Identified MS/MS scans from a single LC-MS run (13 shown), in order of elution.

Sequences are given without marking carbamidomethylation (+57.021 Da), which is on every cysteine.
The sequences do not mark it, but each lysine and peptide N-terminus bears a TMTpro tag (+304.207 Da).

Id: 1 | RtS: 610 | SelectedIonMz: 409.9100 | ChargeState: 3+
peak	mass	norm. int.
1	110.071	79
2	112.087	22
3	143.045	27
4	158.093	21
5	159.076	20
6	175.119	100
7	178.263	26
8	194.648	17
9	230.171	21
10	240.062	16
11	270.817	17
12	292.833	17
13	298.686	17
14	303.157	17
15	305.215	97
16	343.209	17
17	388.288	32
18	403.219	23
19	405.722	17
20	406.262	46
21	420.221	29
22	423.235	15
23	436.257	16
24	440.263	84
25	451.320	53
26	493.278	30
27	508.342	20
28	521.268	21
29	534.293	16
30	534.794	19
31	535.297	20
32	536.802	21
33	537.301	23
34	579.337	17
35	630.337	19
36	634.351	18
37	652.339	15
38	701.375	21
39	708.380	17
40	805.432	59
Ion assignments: 175.119 y(1); 305.215 tag ion; 440.263 y(4); 805.432 y(7)-NH3; 406.262 b(1); 403.219 y(7)-NH3^2; 112.087 immonium R-NH3; 158.093 y(1)-NH3; 708.380 y(6)-NH3; 343.209 y(3); 579.337 y(5)-NH3; 298.686 y(5)^2; 423.235 y(4)-NH3
Top hit: TPERPPAR (firm, 99%)
Chemical formula: C47[13C]7H91N15[15N]2O15; From protein: Tripartite motif-containing protein 72 (Trim72, Q1XH17); Position in protein: 405-412; Protein's organism: Mus musculus

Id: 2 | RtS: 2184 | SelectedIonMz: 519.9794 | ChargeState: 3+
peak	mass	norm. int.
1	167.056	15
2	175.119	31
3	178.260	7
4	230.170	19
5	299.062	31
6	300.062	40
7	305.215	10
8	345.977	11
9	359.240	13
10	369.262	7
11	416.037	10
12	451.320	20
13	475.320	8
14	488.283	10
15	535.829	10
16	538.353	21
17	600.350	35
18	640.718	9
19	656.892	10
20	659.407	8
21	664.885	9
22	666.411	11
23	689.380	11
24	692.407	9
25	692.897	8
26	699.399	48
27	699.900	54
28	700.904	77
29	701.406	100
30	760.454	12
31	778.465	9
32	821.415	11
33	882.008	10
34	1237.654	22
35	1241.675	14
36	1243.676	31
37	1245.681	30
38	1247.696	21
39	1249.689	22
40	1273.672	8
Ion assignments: 600.350 b(5)^2; 175.119 y(1); 359.240 y(3); 821.415 y(7); 305.215 tag ion; 656.892 b(6)^2; 488.283 y(4); 535.829 b(4)^2; 692.407 b(7)^2; 369.262 b(1)^2
Top hit: KFGEEIAR (firm, 99%)
Chemical formula: C58[13C]14H118N14[15N]4O19; From protein: Programmed cell death 6-interacting protein (Pdcd6ip, Q9WU78); Position in protein: 269-276; Protein's organism: Mus musculus

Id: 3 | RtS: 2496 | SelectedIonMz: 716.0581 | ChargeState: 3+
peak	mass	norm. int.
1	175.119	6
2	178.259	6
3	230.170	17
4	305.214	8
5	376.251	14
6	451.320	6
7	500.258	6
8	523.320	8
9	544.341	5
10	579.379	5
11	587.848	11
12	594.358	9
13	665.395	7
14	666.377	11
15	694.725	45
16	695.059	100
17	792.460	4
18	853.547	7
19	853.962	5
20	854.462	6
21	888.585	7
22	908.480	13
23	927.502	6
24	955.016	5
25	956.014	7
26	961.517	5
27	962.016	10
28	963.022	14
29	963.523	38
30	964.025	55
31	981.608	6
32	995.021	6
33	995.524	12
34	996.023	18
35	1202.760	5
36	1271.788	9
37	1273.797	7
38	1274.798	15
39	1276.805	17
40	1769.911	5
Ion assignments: 695.059 precursor-CH4SO^3 isotope; 694.725 precursor-CH4SO^3; 376.251 b(1); 908.480 b(7); 594.358 b(3); 523.320 b(2); 305.214 tag ion; 665.395 b(4); 175.119 y(1); 500.258 y(4)-CH4SO
Top hit: AFAAGADIKEM[Oxidation]QNR (good, 90%)
Chemical formula: C80[13C]14H154N22[15N]4O28S

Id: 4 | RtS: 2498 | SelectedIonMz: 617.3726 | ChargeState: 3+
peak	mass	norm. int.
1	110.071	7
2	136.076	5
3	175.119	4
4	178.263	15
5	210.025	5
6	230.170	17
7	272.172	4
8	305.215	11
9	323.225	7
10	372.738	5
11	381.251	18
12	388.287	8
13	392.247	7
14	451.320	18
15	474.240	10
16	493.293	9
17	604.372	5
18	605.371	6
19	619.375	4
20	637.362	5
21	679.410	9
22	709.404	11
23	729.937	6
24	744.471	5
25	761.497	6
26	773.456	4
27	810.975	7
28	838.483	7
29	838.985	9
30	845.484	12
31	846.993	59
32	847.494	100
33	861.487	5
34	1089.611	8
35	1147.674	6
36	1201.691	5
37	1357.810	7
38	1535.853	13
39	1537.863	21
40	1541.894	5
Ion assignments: 381.251 y(4)^2; 451.320 y(1); 305.215 tag ion; 493.293 b(2); 679.410 y(10)^2; 1089.611 b(8); 1357.810 y(10); 392.247 b(1); 761.497 y(4); 1147.674 y(8); 729.937 y(11)^2; 372.738 y(4)-NH3^2; 744.471 y(4)-NH3
Top hit: STPISGLEPGRK (firm, 99%)
Chemical formula: C69[13C]14H142N18[15N]4O24

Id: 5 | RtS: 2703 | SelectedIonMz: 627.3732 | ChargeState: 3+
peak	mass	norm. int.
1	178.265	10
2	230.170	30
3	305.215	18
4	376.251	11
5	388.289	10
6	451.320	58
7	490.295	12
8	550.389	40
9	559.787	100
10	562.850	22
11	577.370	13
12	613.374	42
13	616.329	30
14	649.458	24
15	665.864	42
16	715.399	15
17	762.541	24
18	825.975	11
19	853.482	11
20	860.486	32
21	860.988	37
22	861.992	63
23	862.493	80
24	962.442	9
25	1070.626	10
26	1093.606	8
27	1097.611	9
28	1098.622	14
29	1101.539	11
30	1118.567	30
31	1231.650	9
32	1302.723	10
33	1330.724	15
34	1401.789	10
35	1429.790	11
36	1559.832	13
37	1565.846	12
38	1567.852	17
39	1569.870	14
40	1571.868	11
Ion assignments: 559.787 b(7)^2; 451.320 y(1); 665.864 b(9)^2; 550.389 y(2); 616.329 b(8)^2; 1118.567 b(7); 649.458 y(3); 762.541 y(4); 305.215 tag ion; 1330.724 b(9); 715.399 b(10)^2; 1429.790 b(10); 1101.539 b(7)-NH3; 1302.723 a(9); 1401.789 a(10); 1231.650 b(8)
Top hit: GRWQGNDIVVK (good, 90%)
Chemical formula: C72[13C]14H140N20[15N]4O22; From protein: Scaffold protein ILK (Ilk, O55222); Position in protein: 210-220; Protein's organism: Mus musculus

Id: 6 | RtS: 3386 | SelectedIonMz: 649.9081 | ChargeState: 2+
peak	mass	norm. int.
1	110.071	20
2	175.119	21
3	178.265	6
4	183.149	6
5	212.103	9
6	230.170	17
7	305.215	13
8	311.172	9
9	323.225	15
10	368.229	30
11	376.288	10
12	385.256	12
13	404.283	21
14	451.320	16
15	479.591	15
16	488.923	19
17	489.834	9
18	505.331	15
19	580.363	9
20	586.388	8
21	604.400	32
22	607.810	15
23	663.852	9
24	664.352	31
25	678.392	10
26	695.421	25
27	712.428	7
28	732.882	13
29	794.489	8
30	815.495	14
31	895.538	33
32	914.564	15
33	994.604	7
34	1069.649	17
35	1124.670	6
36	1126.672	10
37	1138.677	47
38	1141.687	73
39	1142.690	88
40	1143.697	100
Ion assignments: 895.538 y(8); 604.400 b(3); 368.229 y(3)-NH3; 695.421 y(6); 404.283 b(1); 175.119 y(1); 505.331 b(2); 914.564 b(6); 815.495 b(5); 305.215 tag ion; 385.256 y(3); 376.288 a(1); 678.392 y(6)-NH3; 311.172 internal VPN; 794.489 y(7); 586.388 b(3)-H2O
Top hit: VTVPNVPIR (firm, 99%)
Chemical formula: C53[13C]7H104N14[15N]2O15

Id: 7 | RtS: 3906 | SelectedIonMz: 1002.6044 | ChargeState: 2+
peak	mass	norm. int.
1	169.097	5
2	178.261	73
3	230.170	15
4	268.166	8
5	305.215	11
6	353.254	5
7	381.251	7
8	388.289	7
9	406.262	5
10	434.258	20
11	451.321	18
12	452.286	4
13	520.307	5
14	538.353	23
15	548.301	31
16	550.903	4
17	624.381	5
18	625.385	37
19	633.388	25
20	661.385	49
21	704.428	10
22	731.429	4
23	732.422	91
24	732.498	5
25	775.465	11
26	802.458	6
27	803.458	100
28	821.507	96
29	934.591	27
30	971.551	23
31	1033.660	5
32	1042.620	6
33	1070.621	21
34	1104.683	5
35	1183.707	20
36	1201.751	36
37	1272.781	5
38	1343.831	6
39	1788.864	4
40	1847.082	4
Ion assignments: 803.458 b(5); 821.507 y(5); 732.422 b(4); 661.385 b(3); 625.385 y(3); 1201.751 y(9); 548.301 b(2); 934.591 y(6); 633.388 a(3); 971.551 b(7); 538.353 y(2); 1070.621 b(8); 1183.707 b(9); 434.258 b(1); 451.321 y(1); 775.465 a(5); 305.215 tag ion; 704.428 a(4); 268.166 internal PAV; 381.251 internal PAVL; 1343.831 y(11); 1042.620 a(8); 1033.660 y(7); 406.262 a(1); 1272.781 y(10); 169.097 internal AP; 520.307 a(2)
Top hit: ENLAAPAVLPVSSK (firm, 99%)
Chemical formula: C78[13C]14H156N18[15N]4O26; From protein: Nascent polypeptide-associated complex subunit alpha, muscle-specific form (Naca, P70670); Position in protein: 1633-1646; Protein's organism: Mus musculus

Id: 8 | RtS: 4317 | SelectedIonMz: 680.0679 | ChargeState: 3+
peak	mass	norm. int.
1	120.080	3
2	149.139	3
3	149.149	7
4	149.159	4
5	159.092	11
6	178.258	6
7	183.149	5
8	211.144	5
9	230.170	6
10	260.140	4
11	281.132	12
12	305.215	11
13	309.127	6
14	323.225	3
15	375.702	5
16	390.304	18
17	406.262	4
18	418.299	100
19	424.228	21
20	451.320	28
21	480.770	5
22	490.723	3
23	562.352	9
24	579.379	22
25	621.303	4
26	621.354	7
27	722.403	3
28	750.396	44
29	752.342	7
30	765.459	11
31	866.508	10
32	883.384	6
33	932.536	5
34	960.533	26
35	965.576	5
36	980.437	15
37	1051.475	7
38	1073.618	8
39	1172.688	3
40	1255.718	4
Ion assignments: 750.396 b(4); 451.320 y(1); 960.533 b(6); 579.379 y(2); 765.459 y(3); 159.092 immonium W; 305.215 tag ion; 866.508 y(4); 562.352 y(2)-NH3; 1073.618 b(7); 621.354 b(3); 183.149 internal PL-CO; 965.576 y(5); 932.536 a(6); 211.144 internal PL; 406.262 b(1); 1255.718 b(9)-H2O; 1172.688 b(8); 722.403 a(4)
Top hit: TSQEPLIVTWQK (firm, 99%)
Chemical formula: C81[13C]14H154N18[15N]4O26; From protein: OX-2 membrane glycoprotein (Cd200, O54901); Position in protein: 55-66; Protein's organism: Mus musculus

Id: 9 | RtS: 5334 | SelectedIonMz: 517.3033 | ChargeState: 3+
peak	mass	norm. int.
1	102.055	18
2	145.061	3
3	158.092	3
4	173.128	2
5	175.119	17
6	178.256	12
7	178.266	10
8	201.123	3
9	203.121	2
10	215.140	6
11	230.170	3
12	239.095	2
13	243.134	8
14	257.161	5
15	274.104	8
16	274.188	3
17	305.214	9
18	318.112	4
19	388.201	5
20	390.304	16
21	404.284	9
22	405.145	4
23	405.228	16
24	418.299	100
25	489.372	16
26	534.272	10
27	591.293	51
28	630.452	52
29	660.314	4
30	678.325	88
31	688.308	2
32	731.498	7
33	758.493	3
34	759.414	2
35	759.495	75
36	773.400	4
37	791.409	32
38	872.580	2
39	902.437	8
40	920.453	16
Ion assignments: 418.299 b(1); 678.325 y(6); 759.495 b(4); 630.452 b(3); 591.293 y(5); 791.409 y(7); 102.055 immonium E; 175.119 y(1); 405.228 y(3); 920.453 y(8); 390.304 a(1); 489.372 a(2); 534.272 y(4); 305.214 tag ion; 243.134 internal LE; 902.437 y(8)-H2O; 274.104 internal SGE; 731.498 a(4); 215.140 internal LE-CO; 257.161 y(2)-NH3; 388.201 y(3)-NH3; 773.400 y(7)-H2O; 660.314 y(6)-H2O; 318.112 internal GEM; 405.145 internal SGEM; 274.188 y(2); 201.123 internal LS; 145.061 internal SG; 158.092 y(1)-NH3; 872.580 b(5); 173.128 internal LS-CO
Top hit: LVLELSGEMVR (firm, 99%)
Chemical formula: C62[13C]7H121N15[15N]2O20S; From protein: NADH dehydrogenase [ubiquinone] iron-sulfur protein 2, mitochondrial (Ndufs2, Q91WD5); Position in protein: 97-107; Protein's organism: Mus musculus

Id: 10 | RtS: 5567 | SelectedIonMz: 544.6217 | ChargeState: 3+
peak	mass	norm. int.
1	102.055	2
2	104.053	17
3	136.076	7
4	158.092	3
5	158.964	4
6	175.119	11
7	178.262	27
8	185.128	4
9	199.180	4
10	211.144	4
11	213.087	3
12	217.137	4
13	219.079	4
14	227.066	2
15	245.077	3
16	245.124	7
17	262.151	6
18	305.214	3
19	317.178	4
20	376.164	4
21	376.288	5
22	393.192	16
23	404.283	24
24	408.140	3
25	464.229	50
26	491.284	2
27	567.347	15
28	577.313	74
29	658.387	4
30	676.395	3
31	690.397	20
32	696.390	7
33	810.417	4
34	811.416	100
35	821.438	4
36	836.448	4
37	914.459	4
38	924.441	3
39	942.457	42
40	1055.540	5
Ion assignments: 811.416 b(4); 577.313 y(5); 464.229 y(4); 942.457 b(5); 404.283 b(1); 690.397 y(6); 104.053 immonium M; 393.192 y(3); 567.347 b(2); 175.119 y(1); 245.124 y(2)-NH3; 136.076 immonium Y; 696.390 b(3); 262.151 y(2); 376.288 a(1); 1055.540 b(6); 376.164 y(3)-NH3; 219.079 internal MS; 914.459 a(5); 821.438 y(7); 185.128 internal LA; 245.077 internal ED; 305.214 tag ion; 408.140 internal YED; 924.441 b(5)-H2O; 158.092 y(1)-NH3; 102.055 immonium E; 227.066 internal ED-H2O
Top hit: VYEDMILAMSR (firm, 99%)
Chemical formula: C65[13C]7H119N15[15N]2O21S2; From protein: Myomesin 2 (Myom2, Q14BI5); Position in protein: 1219-1229; Protein's organism: Mus musculus

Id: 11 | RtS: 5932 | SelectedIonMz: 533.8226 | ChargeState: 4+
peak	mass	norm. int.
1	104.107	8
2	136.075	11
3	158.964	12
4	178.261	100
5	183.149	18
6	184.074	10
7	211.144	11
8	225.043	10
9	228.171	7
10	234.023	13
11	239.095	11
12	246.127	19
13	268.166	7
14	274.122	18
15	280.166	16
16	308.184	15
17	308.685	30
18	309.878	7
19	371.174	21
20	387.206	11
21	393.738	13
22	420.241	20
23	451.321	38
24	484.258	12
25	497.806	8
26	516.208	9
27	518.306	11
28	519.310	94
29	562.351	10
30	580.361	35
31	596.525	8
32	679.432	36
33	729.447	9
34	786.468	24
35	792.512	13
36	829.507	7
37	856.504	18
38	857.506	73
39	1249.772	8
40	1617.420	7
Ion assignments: 519.310 b(2); 857.506 b(6); 451.321 y(1); 679.432 y(3); 580.361 y(2); 786.468 b(5); 371.174 internal PLC; 420.241 b(1); 246.127 internal LC-CO; 274.122 internal LC; 183.149 internal PL-CO; 792.512 y(4); 484.258 internal PLCI; 387.206 internal LCI; 211.144 internal PL; 562.351 y(2)-H2O; 729.447 b(4); 268.166 internal PLG; 829.507 a(6)
Top hit: DVPLGAPLCIIVEK (firm, 99%)
Chemical formula: C85[13C]14H168N18[15N]4O26S; From protein: Dihydrolipoyllysine-residue acetyltransferase component of pyruvate dehydrogenase complex, mitochondrial (Dlat, Q8BMF4); Position in protein: 282-295; Protein's organism: Mus musculus

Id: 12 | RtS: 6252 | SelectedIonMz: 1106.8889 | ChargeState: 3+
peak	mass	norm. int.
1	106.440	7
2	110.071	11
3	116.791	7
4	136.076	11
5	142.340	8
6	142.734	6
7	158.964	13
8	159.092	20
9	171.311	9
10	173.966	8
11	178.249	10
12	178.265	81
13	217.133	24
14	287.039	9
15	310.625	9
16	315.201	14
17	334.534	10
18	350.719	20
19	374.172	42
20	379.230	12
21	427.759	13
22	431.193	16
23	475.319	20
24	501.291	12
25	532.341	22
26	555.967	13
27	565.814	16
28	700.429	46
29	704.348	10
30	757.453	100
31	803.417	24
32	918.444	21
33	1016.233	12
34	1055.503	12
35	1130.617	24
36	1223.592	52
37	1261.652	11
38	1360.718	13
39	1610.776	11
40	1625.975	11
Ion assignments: 757.453 b(6); 1223.592 y(10); 700.429 b(5); 374.172 internal PFE; 803.417 y(6); 1130.617 b(9); 532.341 b(3); 918.444 y(7); 159.092 immonium W; 475.319 b(2); 431.193 internal GPFE; 1360.718 b(11); 1055.503 y(8); 136.076 immonium Y; 1261.652 b(10); 110.071 immonium H; 704.348 y(5)
Top hit: GLGPAGPFEMVYWTGDIPAHDVWQQSR (good, 90%)
Chemical formula: C146[13C]7H221N37[15N]2O42S; From protein: Sphingomyelin phosphodiesterase (Smpd1, Q04519); Position in protein: 261-287; Protein's organism: Mus musculus

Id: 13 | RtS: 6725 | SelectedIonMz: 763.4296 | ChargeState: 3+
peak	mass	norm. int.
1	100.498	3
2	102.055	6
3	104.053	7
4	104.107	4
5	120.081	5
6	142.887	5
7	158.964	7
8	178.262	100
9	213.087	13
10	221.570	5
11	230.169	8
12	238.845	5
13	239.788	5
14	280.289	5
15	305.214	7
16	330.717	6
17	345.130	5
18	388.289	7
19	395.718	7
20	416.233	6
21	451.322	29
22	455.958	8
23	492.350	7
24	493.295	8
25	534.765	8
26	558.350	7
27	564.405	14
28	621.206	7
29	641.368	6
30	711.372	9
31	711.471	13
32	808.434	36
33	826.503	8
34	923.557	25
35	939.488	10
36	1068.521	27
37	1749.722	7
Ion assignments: 808.434 b(5); 451.322 y(1); 1068.521 b(7); 923.557 y(5); 564.405 y(2); 213.087 internal PD; 711.471 y(3); 939.488 b(6); 493.295 b(2); 826.503 y(4); 305.214 tag ion; 104.053 immonium M; 102.055 immonium E; 120.081 immonium F
Top hit: TSISDMELALPDFLK (firm, 99%)
Chemical formula: C91[13C]14H172N18[15N]4O31S; From protein: Cartilage-associated protein (Crtap, Q9CYD3); Position in protein: 223-237; Protein's organism: Mus musculus

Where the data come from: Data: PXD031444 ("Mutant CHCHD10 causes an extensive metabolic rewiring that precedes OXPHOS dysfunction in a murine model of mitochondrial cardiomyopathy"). The analysed material came from Mus musculus. The sample: material: heart. The sample was digested using trypsin. Instrument: Orbitrap Fusion Lumos, HCD.